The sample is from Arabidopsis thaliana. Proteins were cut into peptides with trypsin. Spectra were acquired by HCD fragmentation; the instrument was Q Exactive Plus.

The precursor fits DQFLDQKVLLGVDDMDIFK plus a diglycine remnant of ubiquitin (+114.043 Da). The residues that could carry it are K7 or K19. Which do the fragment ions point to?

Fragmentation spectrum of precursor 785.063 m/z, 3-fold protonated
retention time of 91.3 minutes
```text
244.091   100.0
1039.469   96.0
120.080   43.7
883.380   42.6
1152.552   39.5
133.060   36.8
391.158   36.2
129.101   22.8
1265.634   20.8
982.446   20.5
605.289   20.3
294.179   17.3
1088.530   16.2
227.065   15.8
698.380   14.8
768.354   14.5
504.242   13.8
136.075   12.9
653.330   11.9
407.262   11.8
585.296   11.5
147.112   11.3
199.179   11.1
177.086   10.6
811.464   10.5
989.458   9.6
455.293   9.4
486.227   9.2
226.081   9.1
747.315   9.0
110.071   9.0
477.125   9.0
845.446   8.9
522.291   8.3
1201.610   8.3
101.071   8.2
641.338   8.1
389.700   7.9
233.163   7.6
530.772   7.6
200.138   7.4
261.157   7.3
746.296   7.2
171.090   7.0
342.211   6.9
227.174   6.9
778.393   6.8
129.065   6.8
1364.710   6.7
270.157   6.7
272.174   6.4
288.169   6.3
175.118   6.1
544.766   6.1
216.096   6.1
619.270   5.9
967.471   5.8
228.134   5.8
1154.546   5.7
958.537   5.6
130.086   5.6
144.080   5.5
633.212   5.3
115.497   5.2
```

The modification resides on K7; written in full, DQFLDQK(+114.04)VLLGVDDMDIFK. It is K7, and not K19, that fits y7 at 883.380, y9 at 1039.469 and y10 at 1152.552.

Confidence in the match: 0.99
Labelled peaks: 101.07 imm Q | 120.08 imm F | 129.10 y1-H2O | 130.09 y1-NH3 | 147.11 y1 | 199.18 LL-CO internal | 216.10 a2 | 226.08 b2-H2O | 227.07 b2-NH3 | 227.17 LL internal | 233.16 FL-CO internal | 244.09 b2 | 261.16 FL internal | 294.18 y2 | 342.21 K(+114.04)V internal | 391.16 b3 | 407.26 y3 | 455.29 K(+114.04)VL internal | 477.13 DDMD internal | 486.23 b4-H2O | 504.24 b4 | 522.29 y4 | 544.77 b8++ | 585.30 DQK(+114.04)V internal | 619.27 b5 | 653.33 y5 | 768.35 y6 | 883.38 y7 | 982.45 y8 | 989.46 b7 | 1039.47 y9 | 1088.53 b8 | 1152.55 y10 | 1201.61 b9 | 1265.63 y11 | 1364.71 y12